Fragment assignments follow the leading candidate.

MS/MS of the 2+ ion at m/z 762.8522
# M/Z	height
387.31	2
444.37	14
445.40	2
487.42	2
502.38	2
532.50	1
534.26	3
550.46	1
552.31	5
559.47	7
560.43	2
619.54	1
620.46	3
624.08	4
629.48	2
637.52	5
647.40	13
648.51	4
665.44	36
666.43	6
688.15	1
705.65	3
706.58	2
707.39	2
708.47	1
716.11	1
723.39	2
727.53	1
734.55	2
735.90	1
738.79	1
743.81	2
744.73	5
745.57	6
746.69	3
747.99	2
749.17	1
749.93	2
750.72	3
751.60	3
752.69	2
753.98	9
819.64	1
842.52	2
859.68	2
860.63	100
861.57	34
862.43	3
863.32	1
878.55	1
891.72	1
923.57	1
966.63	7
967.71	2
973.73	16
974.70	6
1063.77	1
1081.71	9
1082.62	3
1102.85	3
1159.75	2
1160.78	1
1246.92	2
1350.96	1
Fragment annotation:
444.37 y4
559.47 y5 +D
706.58 y6 +F
860.63 y8 +PG
973.73 y9 +L
1102.85 y10 +E
1159.75 y11 +G
624.08 y12²⁺ +S
552.31 b5
665.44 b6 +L
966.63 b9 +PGF
1081.71 b10 +D
745.57 y7-H2O
534.26 b5-H2O
647.40 b6-H2O
637.52 a6
753.98 parent-H2O²⁺
445.40 y4 M+1
560.43 y5 M+1
648.51 b6-H2O M+1
666.43 b6 M+1
746.69 y7-H2O M+1
861.57 y8 M+1
967.71 b9 M+1
974.70 y9 M+1
1082.62 b10 M+1
Possible identities: {"YDSGELPGFDPATR": "secure, 99%"}
Mods: none
Molecular formula: C67H97N17O24
Share of listed intensity explained: 81%
Cleavages seen: 8 of 13
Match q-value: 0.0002
Neutral mass: 1523.690 Da
Residues the ladder does not order: Y1-D2, P7-G8, P11-R14

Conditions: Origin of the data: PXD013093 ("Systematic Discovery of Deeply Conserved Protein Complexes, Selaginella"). The sample comes from Selaginella moellendorffii. The sample: run type: fraction series; material: green tissue; extract: native protein extract, size exclusion chromatography; fraction: SEC fraction 06. The protease used was trypsin. The data come from Orbitrap Fusion Lumos. The fragment scans are low resolution (about ±0.5 m/z).